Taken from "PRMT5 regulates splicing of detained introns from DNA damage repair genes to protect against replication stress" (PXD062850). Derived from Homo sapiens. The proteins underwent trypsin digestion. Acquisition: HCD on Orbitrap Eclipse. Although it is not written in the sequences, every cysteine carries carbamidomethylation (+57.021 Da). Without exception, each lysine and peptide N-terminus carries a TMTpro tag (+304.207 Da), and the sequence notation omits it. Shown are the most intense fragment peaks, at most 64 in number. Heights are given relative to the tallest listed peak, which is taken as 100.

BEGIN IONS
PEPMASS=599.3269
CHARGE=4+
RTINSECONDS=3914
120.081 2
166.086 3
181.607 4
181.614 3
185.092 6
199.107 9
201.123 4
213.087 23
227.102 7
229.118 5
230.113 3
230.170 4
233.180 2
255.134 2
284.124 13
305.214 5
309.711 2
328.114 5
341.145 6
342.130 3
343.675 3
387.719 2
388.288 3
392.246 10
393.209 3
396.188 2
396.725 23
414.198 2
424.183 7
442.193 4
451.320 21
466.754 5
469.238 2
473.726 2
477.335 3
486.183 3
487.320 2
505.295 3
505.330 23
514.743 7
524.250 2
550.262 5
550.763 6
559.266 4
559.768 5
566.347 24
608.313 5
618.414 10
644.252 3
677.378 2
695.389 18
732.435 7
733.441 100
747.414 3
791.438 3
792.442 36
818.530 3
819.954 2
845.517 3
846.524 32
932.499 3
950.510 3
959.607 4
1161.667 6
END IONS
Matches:
1) SLLDIISDPDAGTPEDK (near certain, 99%)
Modified residues: only the fixed ones; Molecular formula: C92[13C]14H174N20[15N]4O37; Mass error: -1.6 ppm; Explained intensity: 81%; Protein match: Sec1 family domain-containing protein 1 (SCFD1, Q8WVM8); Residues: 437-453; Species: Homo sapiens; Observed mass: 2393.278 Da; Order taken from the database: S7-D8, P9-A11, G12-T13
Annotation:
y(1): 451.320
y(2): 566.347
y(3): 695.389
y(4): 792.442
y(4) 2+: 396.725
y(6): 950.510
b(1): 392.246
b(2): 505.330
b(3): 618.414
b(4): 733.441
b(5): 846.524
b(6): 959.607
b(8): 1161.667
y(3)-H2O: 677.378
y(4)-H2O 2+: 387.719
y(6)-H2O: 932.499
y(6)-H2O 2+: 466.754
y(9)-H2O 2+: 608.313
b(2)-H2O: 487.320
a(2): 477.335
a(5): 818.530
internal DP-CO: 185.092
internal TP: 199.107
internal IS: 201.123
internal DP: 213.087
internal PE: 227.102
internal LD: 229.118
internal AGT: 230.113
internal PDA: 284.124
internal DPD: 328.114
internal PDAG: 341.145
internal PED: 342.130
internal PDAGT: 442.193
whole tag: 305.214